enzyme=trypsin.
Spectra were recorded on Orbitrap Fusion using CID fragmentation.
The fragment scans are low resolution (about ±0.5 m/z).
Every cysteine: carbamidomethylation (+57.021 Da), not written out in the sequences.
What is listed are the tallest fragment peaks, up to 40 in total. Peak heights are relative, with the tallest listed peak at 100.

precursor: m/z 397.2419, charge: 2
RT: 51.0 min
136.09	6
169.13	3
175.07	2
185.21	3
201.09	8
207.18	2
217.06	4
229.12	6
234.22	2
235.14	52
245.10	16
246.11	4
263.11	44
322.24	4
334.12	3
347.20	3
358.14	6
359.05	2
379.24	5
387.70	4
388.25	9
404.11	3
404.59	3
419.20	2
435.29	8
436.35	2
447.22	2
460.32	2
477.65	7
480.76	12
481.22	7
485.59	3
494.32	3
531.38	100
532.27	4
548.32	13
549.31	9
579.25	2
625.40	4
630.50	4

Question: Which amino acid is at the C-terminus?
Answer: K = lysine.

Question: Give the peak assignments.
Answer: 234.22 [y(2)]; 347.20 [y(3)]; 460.32 [y(4)]; 531.38 [y(5)]; 630.50 [y(6)]; 263.11 [b(2)]; 334.12 [b(3)]; 447.22 [b(4)]; 245.10 [b(2)-H2O]; 235.14 [a(2)]; 388.25 [parent-H2O 2+]; 532.27 [y(5) isotope]

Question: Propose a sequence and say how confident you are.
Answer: YVALLSK (near certain)

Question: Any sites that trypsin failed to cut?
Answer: No site was missed.